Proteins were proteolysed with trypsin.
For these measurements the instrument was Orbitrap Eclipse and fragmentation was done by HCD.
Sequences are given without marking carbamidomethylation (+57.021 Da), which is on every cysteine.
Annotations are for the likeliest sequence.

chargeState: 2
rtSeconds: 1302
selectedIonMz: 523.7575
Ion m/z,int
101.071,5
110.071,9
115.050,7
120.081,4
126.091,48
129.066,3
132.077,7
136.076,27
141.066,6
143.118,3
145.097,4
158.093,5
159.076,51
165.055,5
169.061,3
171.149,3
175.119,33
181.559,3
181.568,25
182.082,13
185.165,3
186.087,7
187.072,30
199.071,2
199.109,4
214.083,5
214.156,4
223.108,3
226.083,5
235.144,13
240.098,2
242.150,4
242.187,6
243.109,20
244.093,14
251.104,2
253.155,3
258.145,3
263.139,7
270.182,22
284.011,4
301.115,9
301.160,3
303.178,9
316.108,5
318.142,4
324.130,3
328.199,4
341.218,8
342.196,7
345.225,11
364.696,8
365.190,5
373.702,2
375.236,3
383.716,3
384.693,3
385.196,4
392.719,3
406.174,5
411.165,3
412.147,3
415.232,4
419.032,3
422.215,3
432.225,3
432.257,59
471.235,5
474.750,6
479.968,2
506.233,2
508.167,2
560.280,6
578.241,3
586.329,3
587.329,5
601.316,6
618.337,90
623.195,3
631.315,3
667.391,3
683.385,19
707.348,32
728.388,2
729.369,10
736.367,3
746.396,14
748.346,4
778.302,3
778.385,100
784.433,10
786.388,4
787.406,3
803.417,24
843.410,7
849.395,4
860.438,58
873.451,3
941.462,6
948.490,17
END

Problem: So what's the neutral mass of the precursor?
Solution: 1045.500 Da [(m/z − 1.00728) × 2].

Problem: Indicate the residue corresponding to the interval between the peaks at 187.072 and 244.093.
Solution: The observed gap, 57.021, agrees with the residue mass of glycine (G), 57.021.

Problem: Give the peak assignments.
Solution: [(175.119, "y1"), (345.225, "y2"), (432.257, "y3"), (618.337, "y4"), (746.396, "y5"), (373.702, "y5 2+"), (803.417, "y6"), (860.438, "y7"), (187.072, "b2"), (244.093, "b3"), (301.115, "b4"), (158.093, "y1-NH3"), (328.199, "y2-NH3"), (415.232, "y3-NH3"), (601.316, "y4-NH3"), (301.160, "y4-NH3 2+"), (728.388, "y5-H2O"), (729.369, "y5-NH3"), (364.696, "y5-H2O 2+"), (365.190, "y5-NH3 2+"), (786.388, "y6-NH3"), (843.410, "y7-NH3"), (422.215, "y7-NH3 2+"), (169.061, "b2-H2O"), (226.083, "b3-H2O"), (411.165, "b5-H2O"), (412.147, "b5-NH3"), (159.076, "a2"), (115.050, "int(GG)"), (129.066, "int(AG)"), (186.087, "int(GQ)"), (243.109, "int(GGQ)"), (258.145, "int(SK[+42.0106])"), (101.071, "immonium Q"), (126.091, "immonium K(ac)-NH3"), (143.118, "immonium K(ac)")]

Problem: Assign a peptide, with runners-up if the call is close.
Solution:
  DAGGQWSK[+42.0106]R (99%)

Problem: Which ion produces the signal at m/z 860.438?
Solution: m/z 860.438 is assigned as y7, that is, the last 7 residues (GGQWSKR), charge 1+.

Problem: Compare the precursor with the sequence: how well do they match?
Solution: Computed m/z 523.7543, giving +6.1 ppm error.

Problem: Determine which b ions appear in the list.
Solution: b2, b3 and b4.